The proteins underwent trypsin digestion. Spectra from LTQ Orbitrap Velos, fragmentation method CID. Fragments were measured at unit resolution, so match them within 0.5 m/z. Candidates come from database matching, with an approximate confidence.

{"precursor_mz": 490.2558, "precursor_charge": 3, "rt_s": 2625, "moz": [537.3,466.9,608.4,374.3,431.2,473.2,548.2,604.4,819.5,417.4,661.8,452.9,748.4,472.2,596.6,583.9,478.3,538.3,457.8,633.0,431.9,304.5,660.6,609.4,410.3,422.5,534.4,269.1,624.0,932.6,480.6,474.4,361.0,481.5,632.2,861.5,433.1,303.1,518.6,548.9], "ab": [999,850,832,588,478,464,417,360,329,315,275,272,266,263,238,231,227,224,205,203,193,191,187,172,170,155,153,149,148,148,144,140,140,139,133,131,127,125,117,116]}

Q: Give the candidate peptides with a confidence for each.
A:
1. LSRDEFLAYAQR | confident, 99%

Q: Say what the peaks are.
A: 303.1 (y2), 374.3 (y3), 422.5 (b7-H2O++), 431.2 (b7++), 452.9 (y11+++), 457.8 (b8-H2O++), 466.9 (b8++), 472.2 (b4), 537.3 (y4), 538.3 (y4 isotope), 548.2 (b9++), 583.9 (b10++), 608.4 (y5), 609.4 (y5 isotope), 748.4 (b6), 861.5 (b7), 932.6 (b8)

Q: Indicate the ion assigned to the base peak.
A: The signal at m/z 537.3 is annotated y4: the last 4 residues (YAQR), charge 1+.

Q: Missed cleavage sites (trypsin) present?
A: 1 left uncut: after R3.

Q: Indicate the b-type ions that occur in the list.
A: b4, b6, b7, b8, b9 and b10.